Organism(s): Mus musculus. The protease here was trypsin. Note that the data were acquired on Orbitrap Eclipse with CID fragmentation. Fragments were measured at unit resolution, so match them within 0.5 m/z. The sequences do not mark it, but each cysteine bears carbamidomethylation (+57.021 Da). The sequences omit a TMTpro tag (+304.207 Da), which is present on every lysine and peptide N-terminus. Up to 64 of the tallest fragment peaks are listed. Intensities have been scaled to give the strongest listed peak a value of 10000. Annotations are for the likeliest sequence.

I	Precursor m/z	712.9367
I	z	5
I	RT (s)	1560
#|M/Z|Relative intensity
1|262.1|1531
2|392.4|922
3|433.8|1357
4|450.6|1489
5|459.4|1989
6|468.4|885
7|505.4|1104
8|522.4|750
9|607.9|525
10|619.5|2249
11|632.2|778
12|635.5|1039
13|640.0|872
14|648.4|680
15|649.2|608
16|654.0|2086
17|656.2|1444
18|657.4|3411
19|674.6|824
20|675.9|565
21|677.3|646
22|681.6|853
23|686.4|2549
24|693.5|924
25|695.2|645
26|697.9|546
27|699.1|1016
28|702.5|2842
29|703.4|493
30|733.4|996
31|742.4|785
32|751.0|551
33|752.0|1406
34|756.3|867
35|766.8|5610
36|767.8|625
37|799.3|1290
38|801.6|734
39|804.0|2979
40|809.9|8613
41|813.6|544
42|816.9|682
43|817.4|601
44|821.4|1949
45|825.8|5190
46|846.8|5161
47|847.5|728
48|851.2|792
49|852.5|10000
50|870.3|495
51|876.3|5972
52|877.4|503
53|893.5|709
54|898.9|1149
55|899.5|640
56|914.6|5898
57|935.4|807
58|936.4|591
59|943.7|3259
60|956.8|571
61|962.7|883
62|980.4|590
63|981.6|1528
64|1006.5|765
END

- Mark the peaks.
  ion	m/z
y2	262.1
y5^2	433.8
y6	981.6
y11^2	742.4
y18^3	766.8
y19^3	809.9
y20^3	852.5
y21^3	876.3
y23^3	943.7
y24^3	962.7
b1	392.4
b2	505.4
b3	619.5
b5	733.4
b7	935.4
b8	1006.5
b13^2	801.6
b7 M+1	936.4

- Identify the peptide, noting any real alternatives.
    SLNGGSDAQESNHPQHNGDSNEDGKDSR (near certain)

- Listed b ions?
  b1, b2, b3, b5, b7, b8 and b13.

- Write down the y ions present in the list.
  y2, y5, y6, y11, y18, y19, y20, y21, y23 and y24.

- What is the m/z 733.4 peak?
  For m/z 733.4, the assignment is b5: the first 5 residues (SLNGG), charge 1+.

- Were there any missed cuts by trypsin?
  1, after K25.